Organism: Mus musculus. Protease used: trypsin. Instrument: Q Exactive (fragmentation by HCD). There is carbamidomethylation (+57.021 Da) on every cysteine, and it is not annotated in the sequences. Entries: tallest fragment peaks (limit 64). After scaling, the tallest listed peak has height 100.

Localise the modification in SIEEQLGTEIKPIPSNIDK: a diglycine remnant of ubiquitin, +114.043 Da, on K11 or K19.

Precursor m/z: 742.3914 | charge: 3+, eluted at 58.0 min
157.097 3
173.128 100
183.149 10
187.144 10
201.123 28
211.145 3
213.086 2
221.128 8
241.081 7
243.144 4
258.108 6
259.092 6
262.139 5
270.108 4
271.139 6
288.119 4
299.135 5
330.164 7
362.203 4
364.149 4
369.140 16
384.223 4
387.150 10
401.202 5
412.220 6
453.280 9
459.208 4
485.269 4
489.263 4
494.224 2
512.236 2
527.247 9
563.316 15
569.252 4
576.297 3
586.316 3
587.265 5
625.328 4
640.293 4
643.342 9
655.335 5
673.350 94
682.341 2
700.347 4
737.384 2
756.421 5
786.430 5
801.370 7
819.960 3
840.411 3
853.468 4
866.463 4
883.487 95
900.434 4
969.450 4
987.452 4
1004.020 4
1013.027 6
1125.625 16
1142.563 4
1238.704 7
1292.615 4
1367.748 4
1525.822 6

Agreement with y6 at 673.350, y7 at 786.430 and y8 at 883.487 is found for K11 but not for K19. Modification site K11, peptide SIEEQLGTEIK[GG]PIPSNIDK.

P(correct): 0.99
Annotation: 173.128 -> a2, 883.487 -> y8, 673.350 -> y6, 201.123 -> b2, 369.140 -> internal-EEQ-H2O, 1125.625 -> y9, 563.316 -> y9++, 387.150 -> internal-EEQ, 183.149 -> internal-PI-CO, 527.247 -> internal-PSNID, 453.280 -> internal-IK[GG]P, 1238.704 -> y10, 330.164 -> b3, 241.081 -> internal-EE-H2O, 1013.027 -> y17++, 1525.822 -> y13, 259.092 -> internal-EE, 258.108 -> internal-EQ, 412.220 -> internal-IPSN, 299.135 -> internal-PSN, 786.430 -> y7, 262.139 -> y2, 587.265 -> b5, 655.335 -> y6-H2O, 401.202 -> internal-LGTE, 700.347 -> b6, 489.263 -> y4, 569.252 -> b5-H2O, 987.452 -> b9, 288.119 -> internal-GTE, 485.269 -> internal-EIK[GG], 270.108 -> internal-GTE-H2O, 866.463 -> y8-NH3, 1367.748 -> y11, 459.208 -> b4, 1004.020 -> y17-H2O++, 969.450 -> b9-H2O, 586.316 -> internal-TEIK[GG], 576.297 -> y5, 211.145 -> internal-PI, 840.411 -> b8-H2O, 819.960 -> y14++, 682.341 -> b6-H2O